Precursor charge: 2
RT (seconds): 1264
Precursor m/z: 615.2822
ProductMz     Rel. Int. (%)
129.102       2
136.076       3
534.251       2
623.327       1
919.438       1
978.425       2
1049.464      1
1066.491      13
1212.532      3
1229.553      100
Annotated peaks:
- 136.076: imm. Y
- 623.327: y4
- 919.438: b7
- 978.425: y7-NH3
- 1049.464: y8-NH3
- 1066.491: y8
- 1229.553: precursor
Candidate: YANEERREY
P(correct): 90%
Molecular formula: C52H76N16O19
Calculated mass: 1228.5473 Da
Precursor mass error: +2.1 ppm
Cleavages seen: 3 of 8
Stretches of unproven order: A2-E5, E8-Y9

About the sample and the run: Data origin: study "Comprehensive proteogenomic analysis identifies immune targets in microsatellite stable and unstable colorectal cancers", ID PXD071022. Sample: Homo sapiens. Recorded for this sample: material: primary tumor tissue (colon); clinical group: colorectal adenocarcinoma; extract: HLA class I peptides (W6/32 immunoprecipitation). The experiment did not involve protease digestion of the sample. Analysis was carried out on Orbitrap Ascend.